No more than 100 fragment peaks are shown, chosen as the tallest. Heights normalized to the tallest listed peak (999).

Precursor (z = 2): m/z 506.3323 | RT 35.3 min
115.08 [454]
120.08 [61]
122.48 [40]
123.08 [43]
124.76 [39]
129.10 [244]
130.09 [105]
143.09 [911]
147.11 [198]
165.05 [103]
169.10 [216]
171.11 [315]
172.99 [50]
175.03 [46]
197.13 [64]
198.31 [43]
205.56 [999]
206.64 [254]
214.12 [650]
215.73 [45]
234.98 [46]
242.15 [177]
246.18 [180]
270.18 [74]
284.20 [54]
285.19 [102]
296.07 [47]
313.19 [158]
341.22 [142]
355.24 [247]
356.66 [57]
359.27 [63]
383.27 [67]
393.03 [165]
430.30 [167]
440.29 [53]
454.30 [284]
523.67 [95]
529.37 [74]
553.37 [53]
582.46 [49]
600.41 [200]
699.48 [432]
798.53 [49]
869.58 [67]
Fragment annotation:
m/z 147.11: y1 +K
m/z 246.18: y2 +V
m/z 359.27: y3 +L
m/z 430.30: y4 +A
m/z 529.37: y5 +V
m/z 600.41: y6 +A
m/z 699.48: y7 +V
m/z 869.58: y9 +AV
m/z 214.12: b3 +AAA
m/z 313.19: b4 +V
m/z 129.10: y1-H2O
m/z 130.09: y1-NH3
m/z 285.19: a4
m/z 242.15: internal AAV
m/z 270.18: internal AVV
m/z 284.20: internal VAL
m/z 341.22: internal AAVV
m/z 355.24: internal AVAL
m/z 383.27: internal VALV
Possible sequences:
- AAAVVAVALVK, 0.99
Molecular formula: C47H86N12O12
Theoretical neutral mass: 1010.6488 Da
Cleavages seen: 9 of 10
Organism: Pyrococcus furiosus
Order not fixed by the main ion series: none

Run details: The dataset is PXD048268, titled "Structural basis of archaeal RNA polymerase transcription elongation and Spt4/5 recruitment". This sample is of Pyrococcus furiosus origin. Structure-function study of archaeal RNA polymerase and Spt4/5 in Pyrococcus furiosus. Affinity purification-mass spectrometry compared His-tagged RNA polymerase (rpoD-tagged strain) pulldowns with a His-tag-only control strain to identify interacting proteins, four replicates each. Experimental condition: strain: HisOnly; material: His-tag affinity eluate from cell lysate; genotype: plasmid expressing 6xHis-tag only; treatment: pulldown bait: His-tag only (control); time: 12 hours growth; medium: half-strength SME with yeast extract, peptone, pyruvate; setting: 95 °C, anaerobic. Proteins were subjected to digestion with trypsin. The experiment used Q Exactive HF as its mass spectrometer.